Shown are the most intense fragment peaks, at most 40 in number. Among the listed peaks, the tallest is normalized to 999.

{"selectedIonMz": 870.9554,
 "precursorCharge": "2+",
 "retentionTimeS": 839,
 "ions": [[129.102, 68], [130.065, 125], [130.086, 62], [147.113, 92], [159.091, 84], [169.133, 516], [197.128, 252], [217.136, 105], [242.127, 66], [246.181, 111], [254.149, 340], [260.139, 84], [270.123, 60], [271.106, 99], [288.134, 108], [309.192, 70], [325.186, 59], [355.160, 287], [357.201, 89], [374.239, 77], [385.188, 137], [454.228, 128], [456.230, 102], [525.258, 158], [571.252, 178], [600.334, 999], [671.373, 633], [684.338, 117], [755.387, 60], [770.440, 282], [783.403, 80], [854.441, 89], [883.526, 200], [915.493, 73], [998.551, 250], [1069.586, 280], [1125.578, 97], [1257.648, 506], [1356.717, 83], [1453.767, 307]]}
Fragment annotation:
129.10 → y1-H2O
130.09 → y1-NH3
147.11 → y1
159.09 → imm(W)
169.13 → internal PV-CO
197.13 → internal PV
246.18 → y2
254.15 → internal PVG
260.14 → a2
270.12 → b2-H2O
288.13 → b2
355.16 → internal PEQ
374.24 → y3
385.19 → b3
454.23 → internal PEQV
456.23 → internal PVGMA
571.25 → internal PVGMAD
600.33 → y5
671.37 → y6
770.44 → y7
883.53 → y8
998.55 → y9
1069.59 → y10
1257.65 → y12
1356.72 → y13
1453.77 → y14
Peptide call: WTPVGMADLVAPEQVK [99%]
Matched intensity: 83%; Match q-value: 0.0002; Precursor neutral mass: 1739.896 Da; Order not fixed by the main ion series: W1-T2, G5-M6, P12-E13

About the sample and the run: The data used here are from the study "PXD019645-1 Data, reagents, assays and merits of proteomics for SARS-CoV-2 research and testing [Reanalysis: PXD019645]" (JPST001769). The protease used was trypsin. Run on Orbitrap Fusion Lumos.